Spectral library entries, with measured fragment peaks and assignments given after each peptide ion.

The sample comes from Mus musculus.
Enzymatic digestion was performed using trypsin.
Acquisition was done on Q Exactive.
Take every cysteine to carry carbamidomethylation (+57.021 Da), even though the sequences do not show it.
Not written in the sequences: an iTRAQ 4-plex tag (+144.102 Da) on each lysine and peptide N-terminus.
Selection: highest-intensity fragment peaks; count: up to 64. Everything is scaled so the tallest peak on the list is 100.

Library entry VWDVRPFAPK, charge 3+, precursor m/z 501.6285
mz[291.215]=100 [y1+]
mz[479.802]=50 [y7++]
mz[388.268]=37 [y2+]
mz[145.108]=31 [intact tag]
mz[404.299]=27
mz[110.071]=25
mz[120.081]=20 [immonium F]
mz[175.119]=20
mz[545.285]=18 [b3+]
mz[388.195]=16
mz[136.076]=16
mz[473.285]=13
mz[630.353]=12 [y9++]
mz[679.885]=12
mz[458.310]=12
mz[703.428]=10 [y5+]
mz[814.495]=9
mz[239.150]=9
mz[414.284]=9
mz[678.922]=8
mz[857.486]=8
mz[258.193]=8
mz[430.242]=8
mz[631.322]=7
mz[183.149]=7
mz[163.118]=7
mz[228.182]=6
mz[459.306]=6 [y3+]
mz[462.810]=6
mz[260.136]=6
mz[159.092]=6 [immonium W]
mz[629.389]=6
mz[483.342]=6
mz[244.178]=6 [b1+]
mz[246.156]=6
mz[216.182]=6 [a1+]
mz[605.272]=5
mz[621.336]=5
mz[372.237]=5
mz[430.276]=5
mz[402.247]=5
mz[494.291]=5
mz[274.151]=5
mz[273.168]=5
mz[744.397]=5
mz[666.358]=4
mz[256.177]=4
mz[743.454]=4
mz[230.198]=4
mz[382.209]=4
mz[856.543]=4
mz[373.220]=4
mz[779.370]=4
mz[636.279]=4
mz[529.312]=4
mz[1214.665]=4
mz[301.199]=4
mz[483.304]=4
mz[158.092]=4
mz[745.415]=4
mz[217.134]=4
mz[416.226]=4
mz[550.830]=4
mz[586.333]=3
Assignment confidence: near certain, 99%

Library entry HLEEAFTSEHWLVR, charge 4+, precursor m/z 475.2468
mz[159.113]=100
mz[120.081]=95 [immonium F]
mz[763.377]=79
mz[664.308]=63
mz[175.119]=61 [y1+]
mz[549.281]=60
mz[291.214]=57
mz[573.351]=54 [y4+]
mz[547.263]=49
mz[660.347]=40
mz[187.108]=38
mz[282.168]=33 [b1+]
mz[110.071]=33 [immonium H]
mz[710.410]=32 [y5+]
mz[926.483]=30 [y7+]
mz[355.708]=29 [y5++]
mz[492.293]=27
mz[145.109]=27 [intact tag]
mz[387.271]=25 [y3+]
mz[228.052]=24
mz[102.055]=23 [immonium E]
mz[514.268]=22 [y8++]
mz[436.198]=21
mz[133.043]=21
mz[653.339]=21 [b4+]
mz[136.076]=20
mz[395.252]=19 [b2+]
mz[230.635]=18
mz[524.296]=18 [b3+]
mz[393.225]=18
mz[274.187]=18 [y2+]
mz[1027.533]=16 [y8+]
mz[361.692]=15
mz[724.377]=15 [b5+]
mz[323.212]=14
mz[404.189]=14
mz[191.118]=13
mz[839.454]=12 [y6+]
mz[331.189]=12
mz[402.246]=12
mz[731.387]=12
mz[159.092]=11 [immonium W]
mz[463.746]=11 [y7++]
mz[327.173]=11 [b4++]
mz[632.353]=10
mz[531.328]=10
mz[429.260]=10
mz[318.122]=10
mz[559.307]=10
mz[179.065]=10
mz[171.077]=9
mz[248.654]=9
mz[246.155]=9
mz[374.157]=9
mz[262.651]=9 [b3++]
mz[176.107]=9
mz[221.128]=9
mz[322.209]=9
mz[158.092]=9 [y1-NH3+]
mz[241.118]=8
mz[354.140]=8 [int. SEH]
mz[558.301]=8
mz[572.315]=8
mz[361.188]=8
Assignment confidence: near certain, 99%

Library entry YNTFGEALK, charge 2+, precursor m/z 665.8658
mz[404.208]=100 [b2-H2O+]
mz[517.293]=46
mz[291.215]=28 [y1+]
mz[145.108]=28 [intact tag]
mz[276.150]=27
mz[489.298]=19
mz[475.337]=15 [y3+]
mz[661.401]=14 [y5+]
mz[404.298]=13 [y2+]
mz[248.155]=12
mz[505.253]=11 [b3-H2O+]
mz[1186.623]=10
mz[808.470]=9 [y6+]
mz[373.190]=8
mz[376.214]=8
mz[308.173]=7 [b1+]
mz[150.058]=7
mz[1023.562]=6 [y8+]
mz[422.216]=6 [b2+]
mz[649.318]=6
mz[856.397]=5 [b6+]
mz[909.517]=5 [y7+]
mz[535.304]=5
mz[214.155]=5
mz[523.264]=4 [b3+]
mz[242.150]=4
mz[246.157]=4
mz[495.269]=3 [a3+]
mz[403.203]=3
mz[604.380]=3 [y4+]
mz[280.178]=3 [a1+]
mz[727.355]=3 [b5+]
mz[347.205]=3
mz[927.433]=3 [b7+]
mz[175.119]=3
mz[1058.508]=3
mz[120.081]=3 [immonium F]
mz[479.237]=2
mz[518.276]=2
mz[391.201]=2
mz[258.108]=2 [int. GEA]
mz[648.336]=2
mz[657.357]=2 [prec-NH3++]
mz[642.337]=2 [a4+]
mz[224.140]=2
mz[293.176]=2
mz[531.290]=2
mz[670.333]=2 [b4+]
mz[472.273]=2
mz[136.076]=2 [immonium Y]
mz[228.182]=2
mz[586.369]=2 [y4-H2O+]
mz[656.861]=2 [prec-H2O++]
mz[516.293]=2
mz[652.323]=2 [b4-H2O+]
mz[197.128]=2
mz[828.401]=2 [a6+]
mz[378.247]=2
mz[196.145]=1
mz[374.174]=1
mz[626.307]=1
mz[513.278]=1
mz[1006.538]=1 [y8-NH3+]
mz[1169.609]=1
Assignment confidence: near certain, 99%